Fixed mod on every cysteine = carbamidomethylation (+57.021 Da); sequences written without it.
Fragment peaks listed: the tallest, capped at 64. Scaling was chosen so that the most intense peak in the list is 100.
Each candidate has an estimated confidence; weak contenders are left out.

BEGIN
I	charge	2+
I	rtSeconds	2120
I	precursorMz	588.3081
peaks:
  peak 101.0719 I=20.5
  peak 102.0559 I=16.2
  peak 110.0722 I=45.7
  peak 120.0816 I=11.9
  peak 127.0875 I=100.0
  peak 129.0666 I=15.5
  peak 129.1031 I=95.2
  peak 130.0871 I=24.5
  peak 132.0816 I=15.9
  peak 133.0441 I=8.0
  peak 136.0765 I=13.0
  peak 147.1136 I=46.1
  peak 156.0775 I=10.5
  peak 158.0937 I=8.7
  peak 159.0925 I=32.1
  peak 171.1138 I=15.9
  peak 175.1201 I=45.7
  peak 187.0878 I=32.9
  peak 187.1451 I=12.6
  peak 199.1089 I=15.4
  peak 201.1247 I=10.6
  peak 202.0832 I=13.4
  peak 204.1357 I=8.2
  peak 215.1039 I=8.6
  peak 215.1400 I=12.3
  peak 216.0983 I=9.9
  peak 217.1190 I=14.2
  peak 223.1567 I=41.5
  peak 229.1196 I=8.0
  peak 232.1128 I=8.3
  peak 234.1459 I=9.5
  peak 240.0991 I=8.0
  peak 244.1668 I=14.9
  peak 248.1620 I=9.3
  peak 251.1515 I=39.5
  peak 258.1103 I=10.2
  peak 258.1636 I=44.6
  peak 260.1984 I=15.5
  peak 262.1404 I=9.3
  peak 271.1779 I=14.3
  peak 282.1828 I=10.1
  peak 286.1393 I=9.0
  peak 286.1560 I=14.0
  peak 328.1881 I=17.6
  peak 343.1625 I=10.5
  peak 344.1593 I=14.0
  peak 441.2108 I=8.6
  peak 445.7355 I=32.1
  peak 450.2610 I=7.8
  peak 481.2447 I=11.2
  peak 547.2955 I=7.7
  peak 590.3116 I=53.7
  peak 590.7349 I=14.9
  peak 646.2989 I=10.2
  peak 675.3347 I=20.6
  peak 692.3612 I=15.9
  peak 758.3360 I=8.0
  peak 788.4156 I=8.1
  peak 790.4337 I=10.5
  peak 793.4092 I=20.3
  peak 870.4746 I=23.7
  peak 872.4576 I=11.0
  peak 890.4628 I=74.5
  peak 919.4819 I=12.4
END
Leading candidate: VWPTNQTTTK [99%]
PTMs: none
Precursor error: +2.9 ppm
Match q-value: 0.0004
Protein: Altered inheritance of mitochondria protein 24, mitochondrial (AIM24, Q59L25)
Precursor neutral mass: 1174.602 Da
Assigned peaks:
101.07,imm. Q
129.10,y1-H2O
130.09,y1-NH3
147.11,y1
159.09,imm. W
248.16,y2
258.16,a2
286.16,b2
344.16,internal TNQ
441.21,internal PTNQ
445.74,y8 2+
450.26,y4
675.33,y6-NH3
692.36,y6
793.41,y7
872.46,y8-H2O
890.46,y8

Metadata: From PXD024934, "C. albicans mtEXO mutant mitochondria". The material is from Candida albicans. Sample details: material: isolated mitochondria; extract: FASP trypsin digest. Protease: trypsin. Instrument: LTQ Orbitrap Elite; fragmentation: HCD.